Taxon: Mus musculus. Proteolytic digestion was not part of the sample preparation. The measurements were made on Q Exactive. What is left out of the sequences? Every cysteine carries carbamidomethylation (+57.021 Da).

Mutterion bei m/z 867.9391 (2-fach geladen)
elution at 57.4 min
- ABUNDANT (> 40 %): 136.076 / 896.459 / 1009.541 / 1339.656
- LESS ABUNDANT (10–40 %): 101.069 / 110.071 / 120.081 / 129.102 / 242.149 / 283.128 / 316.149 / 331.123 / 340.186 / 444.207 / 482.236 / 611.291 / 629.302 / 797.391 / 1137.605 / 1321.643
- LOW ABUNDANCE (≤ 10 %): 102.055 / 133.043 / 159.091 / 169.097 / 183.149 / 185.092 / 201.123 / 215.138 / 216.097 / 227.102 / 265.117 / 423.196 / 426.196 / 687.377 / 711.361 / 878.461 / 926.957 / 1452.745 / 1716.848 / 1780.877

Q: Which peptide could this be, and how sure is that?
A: SGVHTFPAVLQSDLYT
Est. probability: 99%
Competing matches: n/a

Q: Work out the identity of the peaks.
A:
ion	m/z
y1-H2O	102.055
immonium H	110.071
immonium F	120.081
immonium Y	136.076
internal PA	169.097
internal QS	216.097
internal LQ	242.149
y2-H2O	265.117
y2	283.128
internal SDL	316.149
internal QSD	331.123
internal LQSD	444.207
b5	482.236
b6-H2O	611.291
b6	629.302
b8	797.391
b9	896.459
b10	1009.541
b11	1137.605
b13-H2O	1321.643
b13	1339.656
b14	1452.745